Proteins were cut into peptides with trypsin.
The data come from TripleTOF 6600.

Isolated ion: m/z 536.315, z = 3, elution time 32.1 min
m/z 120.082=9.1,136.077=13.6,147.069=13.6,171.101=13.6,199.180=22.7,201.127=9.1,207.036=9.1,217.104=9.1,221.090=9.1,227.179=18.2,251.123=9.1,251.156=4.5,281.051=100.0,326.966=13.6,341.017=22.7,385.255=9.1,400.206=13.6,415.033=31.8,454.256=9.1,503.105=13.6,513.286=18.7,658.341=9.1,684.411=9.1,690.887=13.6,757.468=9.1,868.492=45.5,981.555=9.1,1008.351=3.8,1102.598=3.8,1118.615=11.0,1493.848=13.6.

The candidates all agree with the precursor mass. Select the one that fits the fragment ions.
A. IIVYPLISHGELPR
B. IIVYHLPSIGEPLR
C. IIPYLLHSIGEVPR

IIVYHLPSIGEPLR, choice B. b and y ions that find a matching peak: 5 for A, 8 for B and 3 for C.

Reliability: very strong
Peak assignments: 136.077 = Y immonium | 199.180 = a2 | 227.179 = b2 | 385.255 = y3 | 513.286 = int IVYH | 684.411 = y6 | 690.887 = y12²⁺ | 868.492 = y8 | 981.555 = y9 | 1118.615 = y10 | 1493.848 = y13